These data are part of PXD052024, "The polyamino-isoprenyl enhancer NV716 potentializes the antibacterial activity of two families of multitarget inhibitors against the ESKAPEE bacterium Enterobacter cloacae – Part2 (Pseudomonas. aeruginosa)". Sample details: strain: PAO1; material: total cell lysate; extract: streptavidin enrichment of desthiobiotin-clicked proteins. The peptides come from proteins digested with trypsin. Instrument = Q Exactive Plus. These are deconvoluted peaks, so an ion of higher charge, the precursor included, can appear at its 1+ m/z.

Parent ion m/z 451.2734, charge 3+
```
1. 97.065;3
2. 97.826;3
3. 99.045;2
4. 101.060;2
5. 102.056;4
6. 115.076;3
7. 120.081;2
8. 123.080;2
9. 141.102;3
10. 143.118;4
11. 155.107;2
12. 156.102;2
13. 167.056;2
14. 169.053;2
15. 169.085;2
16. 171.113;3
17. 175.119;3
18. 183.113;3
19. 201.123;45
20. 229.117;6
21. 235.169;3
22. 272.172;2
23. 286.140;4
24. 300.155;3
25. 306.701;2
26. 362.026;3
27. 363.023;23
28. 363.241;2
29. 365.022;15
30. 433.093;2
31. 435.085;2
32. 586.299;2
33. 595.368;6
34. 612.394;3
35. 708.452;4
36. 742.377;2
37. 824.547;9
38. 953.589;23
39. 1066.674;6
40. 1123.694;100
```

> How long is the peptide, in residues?
Peptide length = 12 residues.

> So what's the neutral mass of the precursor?
A neutral mass of 1350.798 Da follows from (m/z − 1.00728) × 3.

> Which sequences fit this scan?
DLGLEVLALRPR (firm, 99%)

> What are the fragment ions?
[(175.119, "y1"), (272.172, "y2"), (612.394, "y5"), (306.701, "y5++"), (363.241, "y6++"), (824.547, "y7"), (953.589, "y8"), (1066.674, "y9"), (1123.694, "y10"), (229.117, "b2"), (286.140, "b3"), (595.368, "y5-NH3"), (708.452, "y6-NH3"), (201.123, "a2"), (143.118, "internal LG-CO"), (171.113, "internal LG"), (300.155, "internal GLE"), (102.056, "immonium E")]

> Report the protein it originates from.
3 beta-hydroxysteroid dehydrogenase/Delta 5-->4-isomerase (CAZ10_21525, A0A0C7CZA4), residues 154 to 165 (shared; other genes: 5).

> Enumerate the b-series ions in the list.
b2 and b3.